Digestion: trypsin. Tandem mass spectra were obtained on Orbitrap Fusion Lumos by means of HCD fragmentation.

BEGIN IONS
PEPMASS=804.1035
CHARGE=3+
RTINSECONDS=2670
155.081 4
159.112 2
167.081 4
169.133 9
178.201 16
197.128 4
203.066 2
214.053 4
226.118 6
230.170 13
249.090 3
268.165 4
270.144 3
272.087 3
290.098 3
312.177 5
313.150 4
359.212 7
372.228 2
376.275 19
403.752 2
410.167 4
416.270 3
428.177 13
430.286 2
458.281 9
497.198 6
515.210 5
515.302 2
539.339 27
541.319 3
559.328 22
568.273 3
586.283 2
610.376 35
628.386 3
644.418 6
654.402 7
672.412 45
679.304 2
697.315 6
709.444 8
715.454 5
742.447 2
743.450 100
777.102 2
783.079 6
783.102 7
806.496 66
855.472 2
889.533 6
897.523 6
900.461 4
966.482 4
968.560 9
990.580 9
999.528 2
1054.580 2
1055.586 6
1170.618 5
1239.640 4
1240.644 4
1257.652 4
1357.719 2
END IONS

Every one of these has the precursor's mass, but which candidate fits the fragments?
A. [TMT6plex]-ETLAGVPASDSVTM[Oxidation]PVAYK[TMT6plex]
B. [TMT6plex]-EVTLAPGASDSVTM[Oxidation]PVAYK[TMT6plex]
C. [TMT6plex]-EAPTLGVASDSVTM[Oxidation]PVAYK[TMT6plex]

Selected: B, [TMT6plex]-EVTLAPGASDSVTM[Oxidation]PVAYK[TMT6plex]. How many b and y ions does each candidate match? 13 for A, 17 for B and 13 for C.

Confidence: 99%
Explained peaks: 376.275: y1 +K[TMT6plex]; 539.339: y2 +Y; 610.376: y3 +A; 709.444: y4 +V; 806.496: y5 +P; 403.752: y5^2; 1054.580: y7 +TM[Oxidation]; 359.212: b1 +[TMT6plex]-E; 458.281: b2 +V; 559.328: b3 +T; 672.412: b4 +L; 743.450: b5 +A; 897.523: b7 +PG; 968.560: b8 +A; 1055.586: b9 +S; 1170.618: b10 +D; 1257.652: b11 +S; 889.533: y6-CH4SO; 990.580: y7-CH4SO; 541.319: b3-H2O; 654.402: b4-H2O; 1239.640: b11-H2O; 430.286: a2; 644.418: a4; 715.454: a5; 155.081: internal PG; 169.133: internal PV-CO; 197.128: internal PV; 203.066: internal SD; 226.118: internal APG; 249.090: internal TM[Oxidation]; 268.165: internal PVA; 272.087: internal SDS-H2O; 290.098: internal SDS; 313.150: internal PGAS; 428.177: internal PGASD; 515.210: internal PGASDS; 230.170: tag ion; 1240.644: b11-H2O iso1